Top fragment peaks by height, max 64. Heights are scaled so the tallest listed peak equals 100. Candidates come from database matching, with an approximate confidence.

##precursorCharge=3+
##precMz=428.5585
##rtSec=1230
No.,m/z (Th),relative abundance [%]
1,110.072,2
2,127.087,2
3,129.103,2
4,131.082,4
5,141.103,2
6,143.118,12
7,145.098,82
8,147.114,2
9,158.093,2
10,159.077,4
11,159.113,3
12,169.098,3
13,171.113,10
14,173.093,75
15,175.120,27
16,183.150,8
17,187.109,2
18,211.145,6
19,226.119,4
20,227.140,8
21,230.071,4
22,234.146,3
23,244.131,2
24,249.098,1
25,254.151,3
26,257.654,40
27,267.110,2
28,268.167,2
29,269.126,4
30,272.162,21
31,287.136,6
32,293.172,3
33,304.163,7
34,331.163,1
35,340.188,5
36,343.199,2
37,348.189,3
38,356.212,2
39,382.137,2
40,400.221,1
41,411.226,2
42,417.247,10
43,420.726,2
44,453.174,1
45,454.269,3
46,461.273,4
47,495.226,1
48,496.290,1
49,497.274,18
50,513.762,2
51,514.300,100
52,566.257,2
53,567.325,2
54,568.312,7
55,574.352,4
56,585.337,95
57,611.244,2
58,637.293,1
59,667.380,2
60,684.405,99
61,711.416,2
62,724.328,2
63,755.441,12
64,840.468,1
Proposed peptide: VSAADEHIINSK, probability 90%
Modifications: none | Error: +1.5 ppm | From protein: RNA-binding protein squid (sqd, Q08473) | Position in protein: 113-124 | Measured neutral mass: 1282.654 Da | Order not shown by the fragments: V1-S2, A4-D5
Fragment assignments: 110.072 immonium H, 129.103 y1-H2O+, 147.114 y1+, 159.113 a2+, 169.098 b2-H2O+, 187.109 b2+, 234.146 y2+, 331.163 y3-NH3+, 348.189 y3+, 356.212 y6++, 461.273 y4+, 513.762 y9++, 574.352 y5+, 711.416 y6+, 840.468 y7+

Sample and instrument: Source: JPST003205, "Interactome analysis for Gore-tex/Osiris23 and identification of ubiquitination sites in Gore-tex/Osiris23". The specimen is from Drosophila melanogaster. The sample was digested using trypsin.